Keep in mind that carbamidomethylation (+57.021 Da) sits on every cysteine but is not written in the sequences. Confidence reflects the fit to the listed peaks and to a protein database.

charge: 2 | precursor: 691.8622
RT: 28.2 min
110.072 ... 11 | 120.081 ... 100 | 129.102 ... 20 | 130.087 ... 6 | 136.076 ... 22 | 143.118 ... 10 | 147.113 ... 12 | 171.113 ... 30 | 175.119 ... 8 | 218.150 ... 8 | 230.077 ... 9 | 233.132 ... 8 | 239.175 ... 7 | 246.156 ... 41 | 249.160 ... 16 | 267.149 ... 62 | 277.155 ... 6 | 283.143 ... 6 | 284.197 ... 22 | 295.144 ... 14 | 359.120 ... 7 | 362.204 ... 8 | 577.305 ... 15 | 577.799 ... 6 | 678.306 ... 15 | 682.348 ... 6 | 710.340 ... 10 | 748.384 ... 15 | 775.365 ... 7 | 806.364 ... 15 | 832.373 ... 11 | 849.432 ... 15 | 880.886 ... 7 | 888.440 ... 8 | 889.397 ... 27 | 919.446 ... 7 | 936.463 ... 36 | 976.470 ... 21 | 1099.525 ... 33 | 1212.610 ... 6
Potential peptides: {"VAIYSTGSLESQK": 0.99}
Monoisotopic mass: 1381.7089 Da | Precursor mass error: +0.7 ppm | Share of listed intensity explained: 34% | Bond coverage: 7 of 12 | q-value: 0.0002 | Protein: Enolase-phosphatase E1 (PSYICH_LOCUS10819, A0A9P0GIT0) | Location: 129-141 | Species: Psylliodes chrysocephalus | Neutral mass: 1381.710 Da | Order not fixed by the main ion series: V1-A2, G7-E10, S11-Q12
Assigned peaks:
110.072 ... 11 "unassigned" | 120.081 ... 100 "unassigned" | 129.102 ... 20 "y1-H2O" | 130.087 ... 6 "y1-NH3" | 136.076 ... 22 "Y immonium" | 143.118 ... 10 "a2" | 147.113 ... 12 "y1" | 171.113 ... 30 "b2" | 175.119 ... 8 "unassigned" | 218.150 ... 8 "unassigned" | 230.077 ... 9 "unassigned" | 233.132 ... 8 "unassigned" | 239.175 ... 7 "unassigned" | 246.156 ... 41 "unassigned" | 249.160 ... 16 "unassigned" | 267.149 ... 62 "unassigned" | 277.155 ... 6 "unassigned" | 283.143 ... 6 "unassigned" | 284.197 ... 22 "b3" | 295.144 ... 14 "unassigned" | 359.120 ... 7 "unassigned" | 362.204 ... 8 "y3" | 577.305 ... 15 "unassigned" | 577.799 ... 6 "unassigned" | 678.306 ... 15 "unassigned" | 682.348 ... 6 "unassigned" | 710.340 ... 10 "unassigned" | 748.384 ... 15 "y7" | 775.365 ... 7 "unassigned" | 806.364 ... 15 "unassigned" | 832.373 ... 11 "unassigned" | 849.432 ... 15 "y8" | 880.886 ... 7 "unassigned" | 888.440 ... 8 "unassigned" | 889.397 ... 27 "unassigned" | 919.446 ... 7 "unassigned" | 936.463 ... 36 "y9" | 976.470 ... 21 "unassigned" | 1099.525 ... 33 "y10" | 1212.610 ... 6 "y11"

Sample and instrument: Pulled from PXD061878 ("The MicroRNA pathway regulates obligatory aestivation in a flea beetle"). The sample originates from Psylliodes chrysocephalus. Sample details: material: whole body, adult females (pool of 4). Digestion enzyme: trypsin. Instrument used: Q Exactive. Fragmentation used: HCD.